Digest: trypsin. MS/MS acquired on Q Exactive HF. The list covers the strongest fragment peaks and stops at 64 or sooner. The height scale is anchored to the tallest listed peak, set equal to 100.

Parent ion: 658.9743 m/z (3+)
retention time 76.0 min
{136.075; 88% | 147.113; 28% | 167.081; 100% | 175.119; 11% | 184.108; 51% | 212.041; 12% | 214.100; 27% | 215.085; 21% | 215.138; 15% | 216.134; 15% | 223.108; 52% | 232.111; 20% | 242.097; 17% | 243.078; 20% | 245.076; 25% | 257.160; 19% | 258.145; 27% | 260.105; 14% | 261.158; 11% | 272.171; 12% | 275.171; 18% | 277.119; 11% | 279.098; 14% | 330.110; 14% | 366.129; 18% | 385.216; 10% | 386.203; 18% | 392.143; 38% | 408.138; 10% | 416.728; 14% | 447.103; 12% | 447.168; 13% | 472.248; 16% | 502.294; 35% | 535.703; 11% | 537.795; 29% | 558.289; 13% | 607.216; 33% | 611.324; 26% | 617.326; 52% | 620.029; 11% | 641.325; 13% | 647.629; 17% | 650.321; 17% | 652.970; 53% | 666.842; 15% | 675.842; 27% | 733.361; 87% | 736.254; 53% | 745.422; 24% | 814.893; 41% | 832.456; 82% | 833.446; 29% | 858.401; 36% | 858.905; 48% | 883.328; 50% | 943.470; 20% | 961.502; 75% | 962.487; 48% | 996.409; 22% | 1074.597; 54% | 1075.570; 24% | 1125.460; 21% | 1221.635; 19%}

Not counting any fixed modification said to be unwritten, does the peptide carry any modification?
No modification to report.

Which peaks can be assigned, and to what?
136.075 Imm-Y | 147.113 y1 | 216.134 internal SK | 232.111 a2 | 242.097 b2-H2O | 243.078 b2-NH3 | 245.076 internal DE | 257.160 y2-H2O | 258.145 y2-NH3 | 260.105 b2 | 261.158 internal FL | 275.171 y2 | 277.119 internal EF | 279.098 internal YD | 330.110 b3-NH3 | 366.129 internal SYD | 385.216 y3-H2O | 386.203 y3-NH3 | 392.143 internal DEF | 408.138 internal YDE | 416.728 y7 2+ | 472.248 y8-H2O 2+ | 502.294 y4 | 537.795 y9 2+ | 607.216 b5-H2O | 611.324 y10 2+ | 617.326 y5 | 652.970 p-H2O 3+ | 666.842 y11-H2O 2+ | 675.842 y11 2+ | 733.361 y12 2+ | 736.254 b6-H2O | 745.422 y6 | 814.893 y13 2+ | 832.456 y7 | 858.401 y14 2+ | 858.905 y14 2+ M+1 | 883.328 b7-H2O | 943.470 y8-H2O | 961.502 y8 | 996.409 b8-H2O | 1074.597 y9 | 1125.460 b9-H2O | 1221.635 y10

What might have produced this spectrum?
QMSYDEFLESKDVQQK
Confidence in the match: high
Other possibilities: none

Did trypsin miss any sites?
The number of missed sites is 1: after K11.